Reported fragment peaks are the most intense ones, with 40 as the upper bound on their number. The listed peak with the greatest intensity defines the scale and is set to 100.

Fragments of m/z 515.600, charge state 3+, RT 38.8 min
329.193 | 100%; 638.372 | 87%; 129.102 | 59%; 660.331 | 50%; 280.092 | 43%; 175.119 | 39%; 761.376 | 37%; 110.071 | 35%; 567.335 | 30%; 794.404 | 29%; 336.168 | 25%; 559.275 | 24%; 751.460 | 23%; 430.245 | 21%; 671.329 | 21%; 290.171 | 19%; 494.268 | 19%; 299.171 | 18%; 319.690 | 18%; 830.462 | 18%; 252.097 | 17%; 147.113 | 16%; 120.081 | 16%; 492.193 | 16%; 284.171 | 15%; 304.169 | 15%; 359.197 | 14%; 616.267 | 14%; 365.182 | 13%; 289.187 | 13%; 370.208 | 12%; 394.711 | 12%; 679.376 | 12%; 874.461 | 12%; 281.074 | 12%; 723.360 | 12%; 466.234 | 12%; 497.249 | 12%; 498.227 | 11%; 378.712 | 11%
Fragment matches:
  175.119 y1
  430.245 y4
  660.331 y6
  761.376 y7
  874.461 y8
  723.360 y13 2+
  671.329 b6
  336.168 b6 2+
  129.102 a2
  494.268 p-CH4SO 3+
Best match: VGRNPM(+15.99)ITTEAPSR
How sure: 99%
Other possibilities: none close
Mods: oxidation on M6
Molecular formula: C63H109N21O22S
Theoretical neutral mass: 1543.7777 Da
Intensity explained: 30%
Bond coverage: 6 of 13
From protein: ATP-dependent zinc metalloprotease FtsH (ftsH, A0A3E4KSY1)
Taxon: Bacteroides intestinalis
Order taken from the database: G2-M6, T9-E10, A11-S13

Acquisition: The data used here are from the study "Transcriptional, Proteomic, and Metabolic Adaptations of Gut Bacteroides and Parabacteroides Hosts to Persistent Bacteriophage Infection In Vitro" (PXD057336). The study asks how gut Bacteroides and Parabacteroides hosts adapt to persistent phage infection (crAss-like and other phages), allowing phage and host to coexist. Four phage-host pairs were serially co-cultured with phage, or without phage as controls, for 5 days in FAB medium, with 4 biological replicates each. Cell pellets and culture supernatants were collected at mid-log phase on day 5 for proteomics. The peptides result from digestion with trypsin. Instrument: Orbitrap Exploris 480; fragmentation: HCD.